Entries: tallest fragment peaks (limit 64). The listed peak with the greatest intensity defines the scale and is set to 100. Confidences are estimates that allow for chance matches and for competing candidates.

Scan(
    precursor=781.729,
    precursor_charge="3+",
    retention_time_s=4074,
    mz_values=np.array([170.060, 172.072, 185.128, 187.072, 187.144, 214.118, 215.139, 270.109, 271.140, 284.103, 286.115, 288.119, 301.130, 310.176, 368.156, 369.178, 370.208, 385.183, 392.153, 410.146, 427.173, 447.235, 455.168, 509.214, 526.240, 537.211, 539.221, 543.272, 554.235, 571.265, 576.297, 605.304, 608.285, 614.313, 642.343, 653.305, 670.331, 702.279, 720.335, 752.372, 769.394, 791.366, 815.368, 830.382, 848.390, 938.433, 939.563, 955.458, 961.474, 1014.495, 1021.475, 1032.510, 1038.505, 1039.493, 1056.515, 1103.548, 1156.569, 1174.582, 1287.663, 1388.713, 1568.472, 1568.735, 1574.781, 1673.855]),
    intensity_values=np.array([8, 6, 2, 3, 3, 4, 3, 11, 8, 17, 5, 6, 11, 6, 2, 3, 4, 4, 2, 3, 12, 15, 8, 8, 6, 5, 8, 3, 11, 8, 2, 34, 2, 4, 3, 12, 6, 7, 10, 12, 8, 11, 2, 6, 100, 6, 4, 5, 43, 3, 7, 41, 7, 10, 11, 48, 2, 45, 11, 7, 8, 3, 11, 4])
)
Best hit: WNGNVVVGETLAAALGADGTHYK (99%)
Mods: none
Elemental formula: C104H159N29O33
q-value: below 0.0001
Protein's organism: Schistosoma mansoni
Observed mass: 2342.165 Da
Order not shown by the fragments: W1-N2, G3-V5, G8-E9, G19-T20, Y22-K23
Fragment annotation:
- int. NG, 172.072
- int. LA, 185.128
- int. GE, 187.072
- int. TL-CO, 187.144
- int. NV, 214.118
- int. TL, 215.139
- int. GET-H2O, 270.109
- int. GNV, 271.140
- b2-NH3, 284.103
- int. NGN, 286.115
- int. GET, 288.119
- b2, 301.130
- y2, 310.176
- int. GNVV, 370.208
- int. NGNV, 385.183
- y3, 447.235
- b4-NH3, 455.168
- y11-H2O 2+, 543.272
- b5-NH3, 554.235
- b5, 571.265
- y5, 605.304
- b6-NH3, 653.305
- b6, 670.331
- y6, 720.335
- b7-NH3, 752.372
- b7, 769.394
- y7, 791.366
- y8-H2O, 830.382
- y8, 848.390
- b9-NH3, 938.433
- b9, 955.458
- y9, 961.474
- y10-H2O, 1014.495
- y10, 1032.510
- b10-H2O, 1038.505
- b10-NH3, 1039.493
- b10, 1056.515
- y11, 1103.548
- y12-H2O, 1156.569
- y12, 1174.582
- y13, 1287.663
- y14, 1388.713
- y16, 1574.781
- y17, 1673.855

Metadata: Source organism: Schistosoma mansoni. Sample conditions: material: esophageal fragment; time: adult, 45 days after mouse infection. Digestion was done with trypsin.